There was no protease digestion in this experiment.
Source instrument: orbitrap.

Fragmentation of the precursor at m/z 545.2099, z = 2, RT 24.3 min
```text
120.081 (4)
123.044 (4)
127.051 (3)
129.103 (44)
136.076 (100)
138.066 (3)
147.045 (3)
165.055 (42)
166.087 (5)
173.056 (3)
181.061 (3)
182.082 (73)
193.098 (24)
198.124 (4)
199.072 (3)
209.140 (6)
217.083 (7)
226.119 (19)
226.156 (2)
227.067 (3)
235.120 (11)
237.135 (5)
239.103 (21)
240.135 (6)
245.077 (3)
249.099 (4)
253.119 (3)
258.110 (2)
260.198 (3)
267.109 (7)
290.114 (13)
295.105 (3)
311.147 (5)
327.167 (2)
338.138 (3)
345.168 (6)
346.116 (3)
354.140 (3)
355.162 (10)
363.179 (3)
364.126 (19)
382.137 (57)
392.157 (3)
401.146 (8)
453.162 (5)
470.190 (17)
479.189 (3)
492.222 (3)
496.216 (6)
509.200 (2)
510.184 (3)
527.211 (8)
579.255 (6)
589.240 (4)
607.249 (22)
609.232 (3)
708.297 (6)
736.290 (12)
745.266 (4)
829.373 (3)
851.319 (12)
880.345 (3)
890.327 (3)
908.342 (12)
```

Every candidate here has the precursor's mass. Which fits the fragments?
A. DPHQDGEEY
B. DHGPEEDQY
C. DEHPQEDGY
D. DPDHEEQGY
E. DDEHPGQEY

Answer: C

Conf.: 99%
Annotated peaks: 182.08: y1 | 239.10: y2 | 245.08: b2 | 382.14: b3 | 479.19: b4 | 607.25: b5 | 736.29: b6 | 851.32: b7 | 908.34: b8 | 227.07: b2-18 | 364.13: b3-18 | 589.24: b5-18 | 890.33: b8-18 | 217.08: a2 | 354.14: a3 | 579.26: a5 | 708.30: a6 | 880.35: a8 | 173.06: internal DG | 198.12: internal PQ-28 | 226.12: internal PQ | 235.12: internal HP | 249.10: internal EH-18 | 258.11: internal QE | 267.11: internal EH | 355.16: internal PQE | 363.18: internal HPQ | 470.19: internal PQED | 492.22: internal EHPQ | 527.21: internal PQEDG | 136.08: immonium Y